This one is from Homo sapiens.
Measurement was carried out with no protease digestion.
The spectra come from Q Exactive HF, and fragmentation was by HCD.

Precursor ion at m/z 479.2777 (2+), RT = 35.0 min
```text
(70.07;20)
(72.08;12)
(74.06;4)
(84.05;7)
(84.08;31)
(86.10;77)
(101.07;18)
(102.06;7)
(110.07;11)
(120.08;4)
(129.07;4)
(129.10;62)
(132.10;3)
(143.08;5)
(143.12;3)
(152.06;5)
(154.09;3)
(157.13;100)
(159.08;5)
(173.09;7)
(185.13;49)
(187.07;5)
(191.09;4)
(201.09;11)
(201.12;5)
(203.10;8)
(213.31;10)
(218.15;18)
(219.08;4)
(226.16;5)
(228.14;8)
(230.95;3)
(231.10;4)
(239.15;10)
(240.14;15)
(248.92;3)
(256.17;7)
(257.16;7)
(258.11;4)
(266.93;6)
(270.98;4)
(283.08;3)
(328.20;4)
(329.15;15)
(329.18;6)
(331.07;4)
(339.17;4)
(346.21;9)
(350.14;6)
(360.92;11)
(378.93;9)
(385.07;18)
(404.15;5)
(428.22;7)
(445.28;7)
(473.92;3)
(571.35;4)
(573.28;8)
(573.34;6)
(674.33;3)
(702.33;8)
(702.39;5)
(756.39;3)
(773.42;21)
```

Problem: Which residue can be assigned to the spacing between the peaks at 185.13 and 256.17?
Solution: The gap amounts to 71.04; the matching residue is alanine (A) at residue mass 71.04.

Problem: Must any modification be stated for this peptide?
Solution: No modifications to list.

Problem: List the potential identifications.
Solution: ALAEQVQKA (95%)

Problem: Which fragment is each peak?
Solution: 218.15 (y2+ +KA) | 346.21 (y3+ +Q) | 445.28 (y4+ +V) | 573.34 (y5+ +Q) | 702.39 (y6+ +E) | 773.42 (y7+ +A) | 185.13 (b2+ +AL) | 256.17 (b3+ +A) | 201.12 (y2-NH3+) | 328.20 (y3-H2O+) | 329.18 (y3-NH3+) | 756.39 (y7-NH3+) | 157.13 (a2+) | 173.09 (internal AE-CO) | 201.09 (internal AE) | 228.14 (internal QV) | 257.16 (internal QK) | 258.11 (internal EQ) | 329.15 (internal AEQ) | 428.22 (internal AEQV) | 72.08 (imm. V) | 84.05 (imm. E-H2O) | 84.08 (imm. K-NH3) | 86.10 (imm. L/I) | 101.07 (imm. Q) | 102.06 (imm. E)

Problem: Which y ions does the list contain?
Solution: y2, y3, y4, y5, y6 and y7.

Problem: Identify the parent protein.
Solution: Uncharacterized protein C1orf50 (C1orf50, Q9BV19), residues 58 to 66.

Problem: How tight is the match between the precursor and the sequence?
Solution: Using the theoretical m/z of 479.2718, one obtains an error of +12.3 ppm.

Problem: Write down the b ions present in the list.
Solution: b2 and b3.